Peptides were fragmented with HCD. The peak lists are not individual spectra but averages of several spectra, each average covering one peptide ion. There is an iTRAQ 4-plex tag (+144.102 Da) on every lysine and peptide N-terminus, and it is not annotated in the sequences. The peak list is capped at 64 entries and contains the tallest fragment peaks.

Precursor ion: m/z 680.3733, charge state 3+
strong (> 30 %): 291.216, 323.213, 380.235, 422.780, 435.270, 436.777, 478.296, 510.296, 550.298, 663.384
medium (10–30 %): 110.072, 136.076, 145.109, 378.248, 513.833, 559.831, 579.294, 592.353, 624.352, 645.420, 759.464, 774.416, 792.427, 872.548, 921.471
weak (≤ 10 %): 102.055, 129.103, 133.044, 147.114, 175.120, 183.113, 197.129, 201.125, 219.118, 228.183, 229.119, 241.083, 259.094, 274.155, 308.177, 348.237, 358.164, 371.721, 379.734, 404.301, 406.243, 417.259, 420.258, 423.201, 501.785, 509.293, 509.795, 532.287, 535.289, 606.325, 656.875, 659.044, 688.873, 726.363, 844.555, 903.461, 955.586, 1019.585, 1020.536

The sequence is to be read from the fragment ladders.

The precursor ion (m/z 680.3733, charge 3+) has a neutral mass of 2038.098 Da.

y-ion ladder, read starting at the C-terminus, from H2O plus a proton (19.018):
y1 291.216: +272.198 = K(+144.10)
y2 378.248: +87.032 = S
y3 435.270: +57.022 = G
y4 550.298: +115.028 = D
y5 663.384: +113.086 = L/I
y6 792.427: +129.043 = E
y7 921.471: +129.044 = E
y8 1020.536: +99.065 = V
Spacing between the final y ion and MH+: 1018.57 = an unread stretch

b-ion ladder, read starting at the N-terminus, from a single proton (1.007):
b ion 645.420: +644.413 = an unread stretch
b ion 759.464: +114.044 = N
b ion 872.548: +113.084 = L/I
b ion 1019.585: +147.037 = M(+15.99)

Together the steps give <644.413>NLM[Oxidation]VEELDGSK, with each open stretch written as its mass. Mass does not tell L from I, so L stands for either.

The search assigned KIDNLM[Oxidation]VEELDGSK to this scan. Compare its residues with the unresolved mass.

The gap of 644.413 is [iTRAQ4plex]-K[iTRAQ4plex]ID, calculated 644.410.
The whole peptide comes to 2038.098 Da, against 2038.098 measured.

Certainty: 0.99
Fragment assignments:
102.055,E immonium
145.109,cleaved tag
201.125,ID-CO internal
229.119,ID internal
241.083,EE-H2O internal
259.094,EE internal
291.216,y1
323.213,b3++
358.164,VEE internal
371.721,b4-NH3++
378.248,y2
380.235,b4++
417.259,y3-H2O
435.270,y3
436.777,b5++
501.785,b6-NH3++
510.296,b6++
532.287,y4-H2O
550.298,y4
559.831,b7++
624.352,b8++
645.420,b3
659.044,prec-CH4SO+++
663.384,y5
688.873,b9++
759.464,b4
774.416,y6-H2O
792.427,y6
844.555,a5
872.548,b5
903.461,y7-H2O
921.471,y7
955.586,b6-CH4SO
1019.585,b6
1020.536,y8